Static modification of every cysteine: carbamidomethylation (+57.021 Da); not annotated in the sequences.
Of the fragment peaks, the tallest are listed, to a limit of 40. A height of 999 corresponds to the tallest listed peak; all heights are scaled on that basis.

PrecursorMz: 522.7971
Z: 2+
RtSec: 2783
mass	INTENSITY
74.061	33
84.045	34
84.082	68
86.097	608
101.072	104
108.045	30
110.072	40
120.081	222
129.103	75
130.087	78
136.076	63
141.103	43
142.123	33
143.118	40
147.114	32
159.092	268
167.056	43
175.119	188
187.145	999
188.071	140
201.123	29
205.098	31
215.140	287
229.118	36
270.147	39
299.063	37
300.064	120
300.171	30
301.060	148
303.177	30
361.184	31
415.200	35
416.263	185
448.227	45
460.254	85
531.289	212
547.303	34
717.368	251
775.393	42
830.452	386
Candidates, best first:
#1 TILWDLQR, probability 0.99
PTMs: none | Molecular formula: C48H77N13O13 | Calculated monoisotopic mass: 1043.5764 Da | Error: +3.1 ppm | Share of listed intensity explained: 71% | Bonds covered: 6 of 7 | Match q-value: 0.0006 | Protein: Coupling of ubiquitin conjugation to ER degradation protein 1 (SMACR_00879, A0A8S8ZJG1) | Location: 75-82 | Organism: Sordaria macrospora | Residues the ladder does not order: T1-I2
Matched peaks: 175.12: y1 | 303.18: y2 | 416.26: y3 | 531.29: y4 | 717.37: y5 | 830.45: y6 | 215.14: b2 | 74.06: a1 | 187.15: a2 | 201.12: internal DL-CO | 229.12: internal DL | 300.17: internal LW | 415.20: internal LWD | 84.05: immonium Q-NH3 | 86.10: immonium L/I | 101.07: immonium Q | 159.09: immonium W

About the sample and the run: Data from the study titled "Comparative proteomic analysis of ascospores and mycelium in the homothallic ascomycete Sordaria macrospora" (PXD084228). The specimen is from Sordaria macrospora. Mycelium (liquid SWG, 4 days) or ascospores (solid SWG, 9-12 days) ground in liquid nitrogen, lysed; 12% SDS-PAGE lanes cut into 6 slices, in-gel digestion, C18 STAGE tips; nanoLC C18 on Q Exactive HF, data-dependent top-10 HCD. Conditions of this sample: genotype: wild type; medium: SWG medium. Peptides were produced with trypsin as the protease. The instrument was Q Exactive HF, and the fragmentation method was HCD.